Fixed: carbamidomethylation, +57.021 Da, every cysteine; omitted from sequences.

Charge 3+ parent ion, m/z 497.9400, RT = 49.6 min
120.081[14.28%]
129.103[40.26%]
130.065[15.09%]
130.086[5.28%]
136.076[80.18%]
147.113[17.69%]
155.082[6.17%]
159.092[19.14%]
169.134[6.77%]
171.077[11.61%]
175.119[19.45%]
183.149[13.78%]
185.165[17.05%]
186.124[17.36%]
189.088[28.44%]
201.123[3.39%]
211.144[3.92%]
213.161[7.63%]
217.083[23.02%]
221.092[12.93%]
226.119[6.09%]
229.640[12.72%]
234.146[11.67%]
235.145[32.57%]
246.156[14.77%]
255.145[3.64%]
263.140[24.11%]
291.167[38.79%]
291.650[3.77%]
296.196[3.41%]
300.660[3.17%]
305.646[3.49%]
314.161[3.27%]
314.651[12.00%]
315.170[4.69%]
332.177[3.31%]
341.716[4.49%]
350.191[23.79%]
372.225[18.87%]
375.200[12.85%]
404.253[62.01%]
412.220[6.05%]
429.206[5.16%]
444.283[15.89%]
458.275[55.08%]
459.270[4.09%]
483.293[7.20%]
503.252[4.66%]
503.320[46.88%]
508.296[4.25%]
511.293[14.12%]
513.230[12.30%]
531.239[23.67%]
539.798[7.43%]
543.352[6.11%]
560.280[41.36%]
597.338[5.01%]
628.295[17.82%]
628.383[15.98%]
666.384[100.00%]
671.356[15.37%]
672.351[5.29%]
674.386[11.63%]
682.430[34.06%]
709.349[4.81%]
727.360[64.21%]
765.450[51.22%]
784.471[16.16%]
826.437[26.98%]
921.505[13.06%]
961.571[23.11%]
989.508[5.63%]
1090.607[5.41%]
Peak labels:
147.11 y1
234.15 y2
291.17 y3
404.25 y4
503.32 y5
666.38 y6
765.45 y7
961.57 y9
1090.61 y10
217.08 b2
531.24 b5
628.30 b6
314.65 b6^2
727.36 b7
826.44 b8
989.51 b9
129.10 y1-H2O
130.09 y1-NH3
513.23 b5-H2O
305.65 b6-H2O^2
709.35 b7-H2O
189.09 a2
185.17 VL-CO internal
186.12 GK internal
213.16 VL internal
235.15 VY-CO internal
263.14 VY internal
296.20 PVV internal
315.17 EGK internal
412.22 GKEP internal
136.08 immonium Y
Proposed peptide: SEGKEPVVYVLGSK (0.99)
Mods: none | Calculated mass: 1490.7981 Da | Precursor mass error: +0.1 ppm | Intensity explained: 61% | Backbone bonds with an ion: 11 of 13 | Precursor neutral mass: 1490.798 Da | Residues the ladder does not order: S1-E2, G3-K4

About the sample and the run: Protein cleavage by trypsin. Run on Q Exactive, fragmented with HCD.